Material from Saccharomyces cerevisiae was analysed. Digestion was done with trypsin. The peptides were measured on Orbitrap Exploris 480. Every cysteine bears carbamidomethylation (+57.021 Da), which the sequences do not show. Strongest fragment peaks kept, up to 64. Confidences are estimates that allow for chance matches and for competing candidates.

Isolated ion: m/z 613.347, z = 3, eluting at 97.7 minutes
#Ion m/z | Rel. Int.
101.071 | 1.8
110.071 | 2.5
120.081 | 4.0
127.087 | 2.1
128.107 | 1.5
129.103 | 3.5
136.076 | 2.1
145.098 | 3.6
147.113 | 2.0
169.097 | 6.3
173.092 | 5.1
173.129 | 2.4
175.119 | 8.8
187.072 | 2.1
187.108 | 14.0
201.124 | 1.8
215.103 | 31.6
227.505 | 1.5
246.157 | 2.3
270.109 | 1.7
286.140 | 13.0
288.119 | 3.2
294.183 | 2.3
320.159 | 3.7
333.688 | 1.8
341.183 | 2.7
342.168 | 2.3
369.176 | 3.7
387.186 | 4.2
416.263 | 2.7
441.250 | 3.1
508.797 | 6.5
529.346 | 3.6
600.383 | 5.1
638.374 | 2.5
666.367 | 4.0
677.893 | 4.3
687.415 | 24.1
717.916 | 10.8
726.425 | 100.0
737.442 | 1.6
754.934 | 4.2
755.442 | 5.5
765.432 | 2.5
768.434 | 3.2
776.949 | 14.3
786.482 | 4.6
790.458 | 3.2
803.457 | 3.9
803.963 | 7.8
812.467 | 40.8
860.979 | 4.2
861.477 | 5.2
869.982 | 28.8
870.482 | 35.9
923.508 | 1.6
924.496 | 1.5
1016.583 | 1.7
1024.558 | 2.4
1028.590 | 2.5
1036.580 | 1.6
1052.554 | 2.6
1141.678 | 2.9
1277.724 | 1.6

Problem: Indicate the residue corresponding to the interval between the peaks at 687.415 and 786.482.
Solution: The step is 99.067; valine (V) has residue mass 99.068 and matches it.

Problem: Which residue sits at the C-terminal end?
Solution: Arginine (R).

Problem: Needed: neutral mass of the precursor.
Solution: M = (m/z − 1.00728) × 3 = 1837.019 Da.

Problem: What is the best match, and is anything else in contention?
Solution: VDATPGRLNQVSALIQR
Estimated confidence: 0.99

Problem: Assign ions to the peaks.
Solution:
- 101.071: immonium Q
- 145.098: AT-CO internal
- 173.092: AT internal
- 175.119: y(1)
- 187.072: DA internal
- 187.108: a(2)
- 215.103: b(2)
- 270.109: DAT-H2O internal
- 286.140: b(3)
- 288.119: DAT internal
- 369.176: b(4)-H2O
- 387.186: b(4)
- 416.263: y(3)
- 529.346: y(4)
- 600.383: y(5)
- 666.367: PGRLNQ internal
- 677.893: y(12)++
- 687.415: y(6)
- 717.916: y(13)-NH3++
- 726.425: y(13)++
- 768.434: b(15)++
- 776.949: y(14)++
- 786.482: y(7)
- 803.457: y(15)-H2O++
- 803.963: y(15)-NH3++
- 812.467: y(15)++
- 860.979: y(16)-H2O++
- 861.477: y(16)-NH3++
- 869.982: y(16)++
- 870.482: y(16)++ isotope
- 924.496: b(9)
- 1024.558: a(10)
- 1028.590: y(9)
- 1052.554: b(10)
- 1141.678: y(10)

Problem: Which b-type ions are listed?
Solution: b2, b3, b4, b9, b10 and b15.

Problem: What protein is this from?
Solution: Cytochrome c oxidase subunit 2 (COX2, P00410), residues 197 to 213.